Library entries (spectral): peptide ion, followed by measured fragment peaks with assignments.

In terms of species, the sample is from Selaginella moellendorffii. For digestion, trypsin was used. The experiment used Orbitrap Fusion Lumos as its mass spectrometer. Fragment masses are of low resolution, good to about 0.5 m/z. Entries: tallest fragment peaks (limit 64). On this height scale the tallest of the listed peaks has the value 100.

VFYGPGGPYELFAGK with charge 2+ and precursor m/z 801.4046
368.1 5
568.6 24 y11²⁺
572.5 5
596.8 15
597.5 19
599.3 5
670.0 5
678.7 100 y13²⁺ or b7
679.6 23
693.1 7
696.3 5
701.2 6
717.0 5
721.3 5
735.7 5
742.9 9
745.4 7
747.6 5 a8
751.8 6
752.6 8
756.4 6
767.2 7
769.8 8
770.6 7
773.5 7
774.9 10
780.0 22
781.3 9
783.8 32
784.6 19
786.0 16
786.9 8
788.8 11
789.8 15
790.7 8
792.4 34 precursor-H2O²⁺
793.2 26
851.6 5
854.3 8
891.8 8
892.7 10
907.5 8
924.6 14 y8
925.7 6 y8+i
951.9 6
974.7 6
981.8 10 y9
982.8 11
997.0 6
1017.8 8
1077.2 5
1088.9 9
1135.8 44 y11
1136.9 32 y11+i
1137.9 8
1181.2 6
1192.8 30 y12
1193.8 26 y12+i
1194.9 5
1329.0 6
1355.9 8 y13
1357.0 7 y13+i
1357.9 5
1400.0 8
ID confidence: 0.99

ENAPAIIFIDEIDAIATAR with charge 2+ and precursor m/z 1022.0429
599.5 17
691.7 18 b7-H2O
692.6 29 b7-NH3
709.5 19 b7
717.6 19 y7
807.8 21
822.9 18
823.6 14
831.0 23 y8
849.6 16
855.0 21
856.7 18 b8
865.4 64 y16²⁺
874.2 13
885.4 19
903.4 22
916.6 16
932.3 16
936.6 13
940.9 13
950.1 18
953.1 21
956.7 32
957.5 21
960.0 20 y9
962.7 16
969.9 29 b9
970.9 39
972.6 13
986.9 25
990.2 22
996.1 21
1000.6 42
1002.6 26
1004.4 72
1005.4 30
1008.4 53
1009.1 17
1010.7 23
1033.5 40
1072.7 18
1073.7 27
1074.7 60 y10
1075.7 52
1123.8 18
1156.6 15
1161.1 15
1163.7 18
1187.9 31 y11
1188.9 47
1195.0 13
1223.7 14
1238.2 21
1252.7 15
1300.7 19
1325.5 16
1335.0 100 y12
1336.0 99 y12+i
1337.0 25
1421.8 16
1431.1 19
1448.2 37 y13
1449.1 64
1450.2 13
ID confidence: 0.99

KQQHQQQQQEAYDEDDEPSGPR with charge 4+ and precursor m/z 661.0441
257.5 9
416.3 3 y4
454.8 5
509.4 3
513.4 39 y5
514.3 14 y5+i
548.1 9
579.0 4
581.7 3
590.3 4
591.0 14
594.4 4
618.3 4
628.1 5
629.3 15 b15³⁺
630.0 5
631.2 4
634.7 4
635.5 5
636.2 4
640.9 5
642.3 10 y6
643.6 20
644.7 16
647.0 14
647.6 5
649.6 10
650.5 5
651.3 5
652.6 18
681.2 4
682.2 19 b11²⁺
700.1 6
701.4 8
704.6 10
705.4 10
710.8 100 b17³⁺
711.5 13
743.5 4
757.5 6
758.5 3
763.9 18
764.7 9
765.7 6
772.4 9
781.1 3
785.2 5
791.6 9
794.2 4
821.2 9 b13²⁺
822.8 3
872.7 6
873.5 7
885.6 3 b14²⁺
886.4 10
943.3 10 b15²⁺
944.2 5
1001.3 10 y9
1002.1 4
1056.5 4
1065.4 46 b17²⁺
1066.3 14
1067.3 4
1116.7 3
ID confidence: 0.99